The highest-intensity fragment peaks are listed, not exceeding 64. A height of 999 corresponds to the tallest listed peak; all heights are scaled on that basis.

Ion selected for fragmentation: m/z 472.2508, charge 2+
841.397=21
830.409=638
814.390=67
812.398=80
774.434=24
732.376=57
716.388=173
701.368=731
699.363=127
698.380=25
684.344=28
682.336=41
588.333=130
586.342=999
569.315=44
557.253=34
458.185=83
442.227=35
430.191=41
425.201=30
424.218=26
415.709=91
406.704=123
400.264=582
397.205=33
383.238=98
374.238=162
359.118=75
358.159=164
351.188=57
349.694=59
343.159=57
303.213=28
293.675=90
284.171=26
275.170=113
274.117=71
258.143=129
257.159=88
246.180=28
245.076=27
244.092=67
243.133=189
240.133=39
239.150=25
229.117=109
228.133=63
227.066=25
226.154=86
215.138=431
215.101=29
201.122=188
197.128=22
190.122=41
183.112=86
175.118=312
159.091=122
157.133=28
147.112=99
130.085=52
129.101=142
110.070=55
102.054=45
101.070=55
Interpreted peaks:
175.118: y1+ +R
303.213: y2+ +K
400.264: y3+ +P
586.342: y4+ +W
293.675: y4++
701.368: y5+ +D
351.188: y5++
830.409: y6+ +E
415.709: y6++
243.133: b2+ +IE
358.159: b3+ +D
383.238: y3-NH3+
569.315: y4-NH3+
684.344: y5-NH3+
812.398: y6-H2O+
406.704: y6-H2O++
215.138: a2+
226.154: internal PK
227.066: internal ED-H2O
245.076: internal ED
102.054: immonium E
159.091: immonium W
Suggested sequence: IEDWPKR
Probability: 99%
Elemental formula: C43H66N12O12
Calculated monoisotopic mass: 942.4923 Da
Share of listed intensity explained: 64%
Cleavages seen: 6 of 6
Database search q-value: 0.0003
Protein's organism: Flavobacterium johnsoniae
Neutral mass: 942.487 Da
Residues the ladder does not order: none

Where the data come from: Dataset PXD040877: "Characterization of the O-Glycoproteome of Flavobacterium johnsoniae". The biological source of the sample is Flavobacterium johnsoniae UW101. The sample: strain: UW101; material: soluble fraction; extract: SDS-PAGE gel bands, trypsin digest. Enzymatic digestion was performed using trypsin. Mass spectrometer: Orbitrap Fusion Lumos.